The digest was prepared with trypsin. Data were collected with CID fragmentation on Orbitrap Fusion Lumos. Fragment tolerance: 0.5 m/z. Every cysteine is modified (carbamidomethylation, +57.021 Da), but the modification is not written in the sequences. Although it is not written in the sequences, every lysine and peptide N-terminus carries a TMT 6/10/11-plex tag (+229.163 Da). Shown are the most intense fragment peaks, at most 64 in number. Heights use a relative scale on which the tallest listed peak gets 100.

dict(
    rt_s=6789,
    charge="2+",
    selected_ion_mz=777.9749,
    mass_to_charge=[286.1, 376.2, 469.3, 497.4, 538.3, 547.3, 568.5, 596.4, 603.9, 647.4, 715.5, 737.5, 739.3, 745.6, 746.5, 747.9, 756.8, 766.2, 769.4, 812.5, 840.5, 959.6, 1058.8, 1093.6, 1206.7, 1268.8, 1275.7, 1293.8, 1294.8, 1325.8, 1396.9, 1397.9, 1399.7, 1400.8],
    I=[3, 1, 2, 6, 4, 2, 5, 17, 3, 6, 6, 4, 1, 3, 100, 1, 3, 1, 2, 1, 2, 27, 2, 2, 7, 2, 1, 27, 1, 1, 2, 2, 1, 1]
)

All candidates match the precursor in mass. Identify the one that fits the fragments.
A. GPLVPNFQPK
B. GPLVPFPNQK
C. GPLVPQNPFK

Result: B, GPLVPFPNQK. Matched b and y ions: 6 for A, 8 for B and 6 for C.

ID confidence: very strong
Ion assignments: y6 (959.6) | b4 (596.4) | b3 (497.4) | y4 (715.5) | a4 (568.5) | b6 (840.5) | a3 (469.3)